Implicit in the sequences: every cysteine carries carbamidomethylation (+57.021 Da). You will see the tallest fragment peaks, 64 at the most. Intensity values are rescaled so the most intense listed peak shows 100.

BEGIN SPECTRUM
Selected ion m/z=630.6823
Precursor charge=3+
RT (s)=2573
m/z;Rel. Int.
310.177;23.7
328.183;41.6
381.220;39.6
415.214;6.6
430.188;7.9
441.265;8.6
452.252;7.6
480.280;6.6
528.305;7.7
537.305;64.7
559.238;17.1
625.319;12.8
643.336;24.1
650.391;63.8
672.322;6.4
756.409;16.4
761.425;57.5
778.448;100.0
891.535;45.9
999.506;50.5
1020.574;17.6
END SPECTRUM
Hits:
* LDVLSDLNEIQLGVAYK 99%
Formula: C85H140N20O28
Calculated monoisotopic mass: 1889.0146 Da
Error: +5.5 ppm
Bonds covered: 13 of 16
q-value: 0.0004
Precursor neutral mass: 1889.025 Da
Matched peaks: {"310.177": "y2", "381.220": "y3", "480.280": "y4", "537.305": "y5", "650.391": "y6", "778.448": "y7", "891.535": "y8", "1020.574": "y9", "328.183": "b3", "441.265": "b4", "528.305": "b5", "643.336": "b6", "756.409": "b7", "999.506": "b9", "761.425": "y7-NH3", "625.319": "b6-H2O"}

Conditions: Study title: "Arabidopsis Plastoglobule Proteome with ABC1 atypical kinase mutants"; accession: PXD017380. The sample derives from Arabidopsis thaliana. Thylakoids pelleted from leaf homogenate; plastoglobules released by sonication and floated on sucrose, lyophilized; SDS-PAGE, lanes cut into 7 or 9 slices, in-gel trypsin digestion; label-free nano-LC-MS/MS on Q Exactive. Experimental condition: strain: Col-0; time: 2.5 weeks growth; medium: soil, 16 hour photoperiod. The proteins were cleaved with trypsin. Instrument | Q Exactive.